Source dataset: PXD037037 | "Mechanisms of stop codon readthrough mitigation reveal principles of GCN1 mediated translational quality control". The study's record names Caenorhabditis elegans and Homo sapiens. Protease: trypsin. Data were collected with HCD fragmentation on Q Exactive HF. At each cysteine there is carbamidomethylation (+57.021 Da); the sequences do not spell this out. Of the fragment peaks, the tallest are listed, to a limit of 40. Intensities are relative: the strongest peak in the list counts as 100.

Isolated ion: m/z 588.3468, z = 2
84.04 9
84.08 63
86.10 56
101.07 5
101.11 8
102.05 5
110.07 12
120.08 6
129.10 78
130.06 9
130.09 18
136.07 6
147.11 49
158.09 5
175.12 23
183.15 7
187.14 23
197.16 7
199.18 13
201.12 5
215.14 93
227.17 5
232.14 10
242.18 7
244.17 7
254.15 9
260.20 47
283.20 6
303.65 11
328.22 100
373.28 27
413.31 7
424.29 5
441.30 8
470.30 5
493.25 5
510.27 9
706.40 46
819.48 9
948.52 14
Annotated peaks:
175.12,y1
510.27,y4
706.40,y6
819.48,y7
948.52,y8
470.30,b4
158.09,y1-NH3
493.25,y4-NH3
101.11,a1
84.04,Imm-E-H2O
84.08,Imm-K-NH3
86.10,Imm-L/I
102.05,Imm-E
110.07,Imm-H
Assignment: KVELPVPTHR [99%]
Modified residues: none | Chemical formula: C53H90N16O14 | Theoretical neutral mass: 1174.6822 Da | Error: -2.7 ppm | Source protein: Large ribosomal subunit protein uL4m (MRPL4, Q9BYD3) | Protein's organism: Homo sapiens | Measured neutral mass: 1174.679 Da | Order taken from the database: K1-V2, P5-V6, P7-H9